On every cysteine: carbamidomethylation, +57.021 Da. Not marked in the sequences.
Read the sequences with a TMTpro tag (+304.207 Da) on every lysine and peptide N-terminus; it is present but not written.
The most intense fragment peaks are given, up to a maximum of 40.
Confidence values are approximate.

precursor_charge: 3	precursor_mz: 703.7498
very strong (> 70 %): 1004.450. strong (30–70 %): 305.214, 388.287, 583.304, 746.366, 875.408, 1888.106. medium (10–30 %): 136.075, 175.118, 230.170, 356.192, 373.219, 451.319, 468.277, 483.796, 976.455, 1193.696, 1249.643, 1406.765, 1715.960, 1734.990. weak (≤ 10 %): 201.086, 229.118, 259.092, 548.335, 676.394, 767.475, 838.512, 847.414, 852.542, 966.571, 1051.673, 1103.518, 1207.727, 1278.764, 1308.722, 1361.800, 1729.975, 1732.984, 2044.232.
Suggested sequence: KDNIQAM[Oxidation]VIVPTR
Estimated confidence: 0.90
Chemical formula: C80[13C]14H163N21[15N]4O26S
Calculated mass: 2108.2273 Da
Error: +0.1 ppm
Intensity explained: 24%
Bonds covered: 6 of 12
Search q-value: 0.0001
Protein match: Probable ATP-dependent RNA helicase DDX6 (Ddx6, P54823)
Stretches of unproven order: K1-D2, I4-Q5, M7-V10, P11-T12
Marked peaks: y1 at 175.118 | y3 at 373.219 | b2 at 852.542 | b3^2 at 483.796 | b5 at 1207.727 | b6 at 1278.764 | y3-17 at 356.192 | y7-64 at 767.475 | y8-64 at 838.512 | y9-64 at 966.571 | y11-64 at 1193.696 | y12-64 at 1308.722 | b7-64 at 1361.800 | whole tag at 305.214

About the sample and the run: The sample under study is from Mus musculus. Experimental condition: material: chondrocytes; extract: total protein (unenriched); fraction: 11. Digestion was done with trypsin. MS instrument: Orbitrap Fusion Lumos.